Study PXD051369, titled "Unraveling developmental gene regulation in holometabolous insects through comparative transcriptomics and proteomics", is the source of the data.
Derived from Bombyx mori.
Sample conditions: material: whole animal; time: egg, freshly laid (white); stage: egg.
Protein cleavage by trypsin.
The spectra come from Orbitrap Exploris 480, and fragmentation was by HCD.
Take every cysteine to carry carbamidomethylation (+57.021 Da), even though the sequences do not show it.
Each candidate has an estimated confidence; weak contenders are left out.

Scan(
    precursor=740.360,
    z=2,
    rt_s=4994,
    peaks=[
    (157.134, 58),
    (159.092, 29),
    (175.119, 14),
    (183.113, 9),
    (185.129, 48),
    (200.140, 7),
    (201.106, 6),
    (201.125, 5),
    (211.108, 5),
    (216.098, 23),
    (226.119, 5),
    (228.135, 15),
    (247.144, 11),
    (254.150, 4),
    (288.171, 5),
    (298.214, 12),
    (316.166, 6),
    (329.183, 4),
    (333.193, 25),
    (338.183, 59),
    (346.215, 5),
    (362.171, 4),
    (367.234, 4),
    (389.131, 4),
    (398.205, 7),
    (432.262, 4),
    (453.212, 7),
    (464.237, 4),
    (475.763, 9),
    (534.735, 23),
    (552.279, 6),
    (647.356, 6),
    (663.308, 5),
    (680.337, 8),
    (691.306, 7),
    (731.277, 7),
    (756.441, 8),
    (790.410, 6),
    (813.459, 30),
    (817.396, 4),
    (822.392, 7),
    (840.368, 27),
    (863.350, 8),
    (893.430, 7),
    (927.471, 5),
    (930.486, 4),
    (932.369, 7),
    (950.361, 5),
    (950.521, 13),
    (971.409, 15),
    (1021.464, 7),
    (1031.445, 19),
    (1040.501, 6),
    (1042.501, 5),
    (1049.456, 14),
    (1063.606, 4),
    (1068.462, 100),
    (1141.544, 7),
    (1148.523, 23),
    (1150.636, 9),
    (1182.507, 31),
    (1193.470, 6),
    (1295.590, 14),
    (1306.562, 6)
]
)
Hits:
* AILNPMCQVDYR - 99%
Modifications: only the fixed ones
Elemental formula: C63H102N18O19S2
Calculated mass: 1478.7010 Da
Share of listed intensity explained: 53%
Cleavages seen: 10 of 11
Measured neutral mass: 1478.705 Da
Order taken from the database: A1-I2
Annotated peaks: y1 = 175.119 | y2 = 338.183 | y3 = 453.212 | y4 = 552.279 | y5 = 680.337 | y6 = 840.368 | y7 = 971.409 | y8 = 1068.462 | y8^2 = 534.735 | y9 = 1182.507 | y10 = 1295.590 | b2 = 185.129 | b3 = 298.214 | y5-NH3 = 663.308 | a2 = 157.134 | int LN-CO = 200.140 | int LN = 228.135 | int PMC = 389.131